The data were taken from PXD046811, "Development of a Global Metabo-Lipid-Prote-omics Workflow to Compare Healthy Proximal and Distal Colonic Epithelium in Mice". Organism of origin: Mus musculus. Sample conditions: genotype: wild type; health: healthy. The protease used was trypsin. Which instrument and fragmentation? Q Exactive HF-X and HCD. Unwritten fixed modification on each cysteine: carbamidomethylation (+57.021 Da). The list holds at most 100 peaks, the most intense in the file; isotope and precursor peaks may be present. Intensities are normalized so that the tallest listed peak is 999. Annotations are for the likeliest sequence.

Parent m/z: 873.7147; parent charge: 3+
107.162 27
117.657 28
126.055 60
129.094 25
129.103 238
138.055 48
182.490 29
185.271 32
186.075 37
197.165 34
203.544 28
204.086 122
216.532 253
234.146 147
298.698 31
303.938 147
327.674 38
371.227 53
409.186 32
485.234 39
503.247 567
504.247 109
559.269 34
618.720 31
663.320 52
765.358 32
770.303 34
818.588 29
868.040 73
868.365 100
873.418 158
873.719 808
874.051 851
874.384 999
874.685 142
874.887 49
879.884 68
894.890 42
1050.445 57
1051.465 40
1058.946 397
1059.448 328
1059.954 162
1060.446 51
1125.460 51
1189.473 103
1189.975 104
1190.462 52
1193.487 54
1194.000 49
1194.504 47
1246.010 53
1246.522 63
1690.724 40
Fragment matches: 234.146 y2, 503.247 y5, 894.890 y16^2, 1189.473 y21^2, 1246.010 y22^2, 371.227 b3, 879.884 b15^2, 1058.946 b18^2, 1193.487 b21^2, 129.103 y1-H2O, 485.234 y5-H2O, 1050.445 b18-NH3^2, 868.040 precursor-NH3^3, 504.247 y5 isotope, 1059.448 b18^2 isotope, 1059.954 b18^2 2nd isotope, 1189.975 y21^2 isotope, 1246.522 y22^2 isotope
Candidate peptides:
- KIESEEDTNQERSPDNEDPGDSK (confidence 90%)
PTMs: none
Formula: C103H163N31O49
Theoretical neutral mass: 2618.1216 Da
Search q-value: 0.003
Species: Mus musculus
Measured neutral mass: 2618.122 Da
Order not shown by the fragments: S4-D7, T8-D15, N16-D18, P19-D21, S22-K23